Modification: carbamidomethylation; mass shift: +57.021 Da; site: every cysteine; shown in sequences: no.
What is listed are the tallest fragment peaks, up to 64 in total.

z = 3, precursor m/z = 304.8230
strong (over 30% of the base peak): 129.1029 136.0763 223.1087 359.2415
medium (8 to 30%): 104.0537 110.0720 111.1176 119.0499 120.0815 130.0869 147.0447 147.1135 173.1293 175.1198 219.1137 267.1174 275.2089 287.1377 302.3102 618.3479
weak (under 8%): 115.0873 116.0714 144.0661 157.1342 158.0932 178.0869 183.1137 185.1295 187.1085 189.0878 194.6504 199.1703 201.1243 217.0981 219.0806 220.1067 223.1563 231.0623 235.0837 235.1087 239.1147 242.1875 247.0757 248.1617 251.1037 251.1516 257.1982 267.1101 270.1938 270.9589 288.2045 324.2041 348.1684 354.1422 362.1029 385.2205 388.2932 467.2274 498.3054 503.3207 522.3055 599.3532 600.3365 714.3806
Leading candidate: YMDDLKK
How sure: 99%
Also possible: none
Chemical formula: C40H65N9O13S
Monoisotopic mass: 911.4423 Da
Intensity explained: 45%
Cleavages seen: 5 of 6
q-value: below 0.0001
Residues the ladder does not order: Y1-M2
Peak labels:
136.0763,imm. Y
129.1029,y_1-H2O
104.0537,imm. M
618.3479,y_5
147.1135,y_1
130.0869,y_1-NH3
267.1174,a_2
275.2089,y_2
503.3207,y_4
388.2932,y_3
194.6504,y_3 2+
362.1029,internal MDD
257.1982,y_2-H2O
600.3365,y_5-H2O

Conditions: The sample material stems from Bos taurus. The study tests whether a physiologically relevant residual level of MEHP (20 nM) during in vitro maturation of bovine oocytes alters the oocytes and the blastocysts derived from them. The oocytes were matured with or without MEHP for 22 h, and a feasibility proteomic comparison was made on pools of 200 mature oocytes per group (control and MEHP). Recorded for this sample: material: in vitro matured oocytes (pool of 200). The protein sample was treated with trypsin for digestion. Instrument of acquisition: Q Exactive.